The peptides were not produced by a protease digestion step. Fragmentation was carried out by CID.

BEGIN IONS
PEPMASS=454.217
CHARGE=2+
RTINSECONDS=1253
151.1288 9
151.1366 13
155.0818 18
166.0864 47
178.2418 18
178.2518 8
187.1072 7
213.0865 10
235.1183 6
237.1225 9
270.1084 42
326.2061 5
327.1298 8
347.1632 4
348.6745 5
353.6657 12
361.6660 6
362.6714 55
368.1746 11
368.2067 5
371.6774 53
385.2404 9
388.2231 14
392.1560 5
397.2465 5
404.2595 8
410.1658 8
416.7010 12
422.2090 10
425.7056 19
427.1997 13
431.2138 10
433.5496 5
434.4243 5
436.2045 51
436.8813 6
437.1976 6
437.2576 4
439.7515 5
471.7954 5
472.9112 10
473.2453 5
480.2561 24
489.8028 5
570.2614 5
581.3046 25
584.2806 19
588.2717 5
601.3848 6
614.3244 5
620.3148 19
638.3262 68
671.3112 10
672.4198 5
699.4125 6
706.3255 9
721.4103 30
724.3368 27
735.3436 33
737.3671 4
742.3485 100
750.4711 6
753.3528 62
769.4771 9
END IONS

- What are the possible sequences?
  1. GPDGTRSAF 99%

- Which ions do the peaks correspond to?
    155.0818 b2
  166.0864 y1
  213.0865 PD internal
  237.1225 y2
  270.1084 b3
  327.1298 b4
  362.6714 b8-H2O++
  368.1746 y7-H2O++
  371.6774 b8++
  410.1658 b5-H2O
  416.7010 y8-H2O++
  425.7056 y8++
  480.2561 y4
  581.3046 y5
  584.2806 b6
  620.3148 y6-H2O
  638.3262 y6
  671.3112 b7
  724.3368 b8-H2O
  735.3436 y7-H2O
  742.3485 b8
  753.3528 y7

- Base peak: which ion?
  Assignment for m/z 742.3485: b8, i.e. the first 8 residues (GPDGTRSA), charge 1+.

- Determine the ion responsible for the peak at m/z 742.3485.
  The peak at m/z 742.3485 is the ion b8, which here means the first 8 residues (GPDGTRSA), charge 1+.